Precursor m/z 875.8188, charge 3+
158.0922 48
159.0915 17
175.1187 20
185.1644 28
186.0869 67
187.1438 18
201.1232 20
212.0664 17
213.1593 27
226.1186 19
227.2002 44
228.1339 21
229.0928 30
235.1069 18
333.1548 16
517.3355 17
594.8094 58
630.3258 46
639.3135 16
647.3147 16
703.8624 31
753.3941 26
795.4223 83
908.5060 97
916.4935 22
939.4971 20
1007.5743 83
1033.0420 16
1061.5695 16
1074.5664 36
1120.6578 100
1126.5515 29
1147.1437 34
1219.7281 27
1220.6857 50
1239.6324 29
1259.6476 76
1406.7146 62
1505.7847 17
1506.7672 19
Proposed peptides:
* (cam)-GAFSNILRGTGGAFVLVLYDEIKK: fair
Ion assignments:
158.0922 48 a2+
159.0915 17 n/a
175.1187 20 n/a
185.1644 28 VL-CO internal
186.0869 67 b2+
187.1438 18 n/a
201.1232 20 n/a
212.0664 17 n/a
213.1593 27 VL internal
226.1186 19 n/a
227.2002 44 n/a
228.1339 21 NI internal
229.0928 30 n/a
235.1069 18 FS internal
333.1548 16 b3+
517.3355 17 y4+
594.8094 58 b12++
630.3258 46 b13++
639.3135 16 n/a
647.3147 16 b6+
703.8624 31 b14++
753.3941 26 b15++
795.4223 83 y6+
908.5060 97 y7+
916.4935 22 b8+
939.4971 20 n/a
1007.5743 83 y8+
1033.0420 16 n/a
1061.5695 16 n/a
1074.5664 36 b10+
1120.6578 100 y9+
1126.5515 29 n/a
1147.1437 34 y21++
1219.7281 27 y10+
1220.6857 50 y22++
1239.6324 29 n/a
1259.6476 76 b13+
1406.7146 62 b14+
1505.7847 17 b15+
1506.7672 19 n/a

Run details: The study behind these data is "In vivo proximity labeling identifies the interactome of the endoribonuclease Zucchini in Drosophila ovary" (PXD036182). The specimen is from Drosophila melanogaster. Experimental condition: material: ovary; genotype: transgenic Zucchini-TurboID; treatment: bait: Zucchini-TurboID; extract: streptavidin-enriched biotinylated peptides. enzyme=trypsin. Instrument and fragmentation method: Orbitrap Eclipse, HCD.